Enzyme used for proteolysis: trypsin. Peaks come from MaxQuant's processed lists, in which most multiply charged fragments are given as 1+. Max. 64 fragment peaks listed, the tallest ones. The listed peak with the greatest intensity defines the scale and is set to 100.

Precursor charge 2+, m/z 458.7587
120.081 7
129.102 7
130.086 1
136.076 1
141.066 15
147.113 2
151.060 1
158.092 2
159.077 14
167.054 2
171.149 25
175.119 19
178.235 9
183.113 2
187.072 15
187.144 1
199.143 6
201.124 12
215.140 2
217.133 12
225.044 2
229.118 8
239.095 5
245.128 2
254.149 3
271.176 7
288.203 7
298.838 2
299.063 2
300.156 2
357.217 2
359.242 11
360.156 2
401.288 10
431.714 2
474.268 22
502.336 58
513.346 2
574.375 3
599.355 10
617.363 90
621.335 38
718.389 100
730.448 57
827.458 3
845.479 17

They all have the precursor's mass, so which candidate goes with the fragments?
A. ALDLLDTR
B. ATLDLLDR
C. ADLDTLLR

ADLDTLLR, choice C. Matched b and y fragment ions: 4 for A, 2 for B and 9 for C.

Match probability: 99%
Peak labels: 158.09 [y1-17] | 159.08 [a2] | 175.12 [y1] | 187.07 [b2] | 187.14 [int(TL-28)] | 201.12 [int(DL-28)] | 215.14 [int(TL)] | 229.12 [int(DL)] | 271.18 [y2-17] | 288.20 [y2] | 300.16 [b3] | 357.22 [y6-17(2+)] | 401.29 [y3] | 502.34 [y4] | 599.36 [y5-18] | 617.36 [y5] | 730.45 [y6] | 827.46 [y7-18] | 845.48 [y7]